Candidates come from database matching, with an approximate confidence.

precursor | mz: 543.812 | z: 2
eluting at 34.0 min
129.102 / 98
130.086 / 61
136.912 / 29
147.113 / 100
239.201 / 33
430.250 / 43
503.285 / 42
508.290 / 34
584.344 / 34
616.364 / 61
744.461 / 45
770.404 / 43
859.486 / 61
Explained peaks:
y1-H2O 129.102
y1-NH3 130.086
y1 147.113
y8++ 430.250
y5 503.285
y10++ 508.290
b6 584.344
y6 616.364
y7 744.461
b8 770.404
y8 859.486
Suggested sequence: AGVDKLADAVK, probability 0.99
Elemental formula: C47H83N13O16; Calculated monoisotopic mass: 1085.6081 Da; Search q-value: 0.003; Precursor neutral mass: 1085.609 Da; Cleavage: one end was not made by the enzyme; Residues whose order the peaks leave open: G2-V3, A7-D8, A9-V10

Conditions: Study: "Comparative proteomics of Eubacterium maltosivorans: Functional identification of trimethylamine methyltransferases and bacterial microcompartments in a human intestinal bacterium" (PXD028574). The sample material stems from Eubacterium maltosivorans. Sample details: material: cells; medium: basal medium with 2.5 g/L peptone and 2.5 g/L yeast extract; treatment: betaine; dose: 20 mM; time: late exponential phase. The sample was digested using trypsin. Instrument: Orbitrap Exploris 480, HCD.